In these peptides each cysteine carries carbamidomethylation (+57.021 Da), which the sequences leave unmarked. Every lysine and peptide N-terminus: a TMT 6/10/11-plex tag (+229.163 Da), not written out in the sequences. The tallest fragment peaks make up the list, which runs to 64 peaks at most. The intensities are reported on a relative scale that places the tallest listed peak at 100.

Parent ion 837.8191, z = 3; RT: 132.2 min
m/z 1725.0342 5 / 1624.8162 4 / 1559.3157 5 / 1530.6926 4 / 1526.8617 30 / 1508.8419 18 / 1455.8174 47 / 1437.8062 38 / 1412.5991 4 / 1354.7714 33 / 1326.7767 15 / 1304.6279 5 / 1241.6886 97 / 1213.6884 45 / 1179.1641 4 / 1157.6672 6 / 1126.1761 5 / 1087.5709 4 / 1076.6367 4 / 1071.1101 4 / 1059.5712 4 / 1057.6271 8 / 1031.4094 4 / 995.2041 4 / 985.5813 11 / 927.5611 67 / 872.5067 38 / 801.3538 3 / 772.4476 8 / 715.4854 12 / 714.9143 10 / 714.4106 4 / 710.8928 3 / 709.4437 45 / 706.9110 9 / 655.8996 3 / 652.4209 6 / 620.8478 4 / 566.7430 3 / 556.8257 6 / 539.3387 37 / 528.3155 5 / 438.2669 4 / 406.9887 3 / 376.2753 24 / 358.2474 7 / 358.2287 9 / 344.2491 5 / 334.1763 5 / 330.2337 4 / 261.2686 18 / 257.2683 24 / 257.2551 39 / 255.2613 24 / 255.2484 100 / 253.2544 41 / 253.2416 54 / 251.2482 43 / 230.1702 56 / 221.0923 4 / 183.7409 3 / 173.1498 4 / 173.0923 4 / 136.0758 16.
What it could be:
- QKPDQGELTALYGLYK - 99%
Mods: only the fixed ones
Molecular formula: C107[13C]12H190N23[15N]3O32
Mass error: +0.1 ppm
Matched intensity: 58%
Bonds covered: 14 of 15
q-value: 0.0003
From protein: Diazepam binding inhibitor, acyl-CoA binding protein (A0A3Q2GR28)
Neutral mass: 2510.435 Da
Stretches of unproven order: P3-D4
Annotated peaks: 136.08 -> imm Y, 173.09 -> internal TA, 221.09 -> internal YG, 230.17 -> tag ion, 330.23 -> a1, 334.18 -> internal LYG, 358.23 -> b1, 358.25 -> b2(2+), 376.28 -> y1, 528.32 -> b5(2+), 539.34 -> y2, 556.83 -> b6(2+), 652.42 -> y3, 709.44 -> y4, 715.49 -> b2, 872.51 -> y5, 927.56 -> b4, 1157.67 -> y8, 1213.69 -> a7, 1241.69 -> b7, 1326.78 -> a8, 1354.77 -> b8, 1437.81 -> b9-H2O, 1455.82 -> b9, 1508.84 -> b10-H2O, 1526.86 -> b10

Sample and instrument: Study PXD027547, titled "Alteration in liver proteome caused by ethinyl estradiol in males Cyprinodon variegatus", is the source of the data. Taxon: Cyprinodon variegatus. Experimental condition: run type: fraction series; material: liver; sex: male; TMT mix: 5 ethinyl estradiol 100 ng/L pools and 5 solvent control (DMSO) pools; time: 7 days exposure. For digestion, trypsin was used. The instrument was LTQ Orbitrap Elite.